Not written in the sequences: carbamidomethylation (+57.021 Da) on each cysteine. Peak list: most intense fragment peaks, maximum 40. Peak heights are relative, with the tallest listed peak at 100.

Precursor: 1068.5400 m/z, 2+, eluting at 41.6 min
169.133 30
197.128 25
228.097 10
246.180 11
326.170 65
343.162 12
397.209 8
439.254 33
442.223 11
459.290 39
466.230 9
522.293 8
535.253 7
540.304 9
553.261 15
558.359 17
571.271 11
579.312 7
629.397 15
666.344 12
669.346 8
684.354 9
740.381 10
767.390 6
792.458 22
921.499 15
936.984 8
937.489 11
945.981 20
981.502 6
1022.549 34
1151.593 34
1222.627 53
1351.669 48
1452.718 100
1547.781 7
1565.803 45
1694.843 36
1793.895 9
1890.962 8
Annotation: y2 +VK (246.180), y4 +NV (459.290), y5 +V (558.359), y6 +A (629.397), y7 +Y (792.458), y8 +E (921.499), y9 +T (1022.549), y10 +E (1151.593), y11 +A (1222.627), y12 +E (1351.669), y13 +T (1452.718), y14 +L (1565.803), y15 +E (1694.843), y16 +V (1793.895), y17 +P (1890.962), y17++ (945.981), y18++ +A (981.502), b4 (343.162), b5 +V (442.223), b6 +E (571.271), b7 +L (684.354), y14-H2O (1547.781), y17-H2O++ (936.984), b3-H2O (228.097), b6-H2O (553.261), b7-H2O (666.344), b8-H2O (767.390), int. PV-CO (169.133), int. PV (197.128), int. PVE (326.170), int. APVE (397.209), int. PVEL (439.254), int. PVELT (540.304), int. PVELTE (669.346), y17-H2O++ iso1 (937.489)
Proposed peptide: SSAPVELTEAETEYAVNVVK
Conf.: very high, 99%
Calculated mass: 2135.0634 Da; Precursor error: +1.0 ppm; Bonds covered: 16 of 19; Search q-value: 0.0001; Measured neutral mass: 2135.065 Da

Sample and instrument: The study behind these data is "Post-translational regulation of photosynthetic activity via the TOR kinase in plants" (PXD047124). The sample originates from Nicotiana benthamiana. Sample details: material: leaf; treatment: biotin labelling; time: 2 h; extract: streptavidin enrichment of biotinylated proteins. Enzymatic digestion was performed using trypsin. Fragment spectra were generated by HCD and measured on Q Exactive.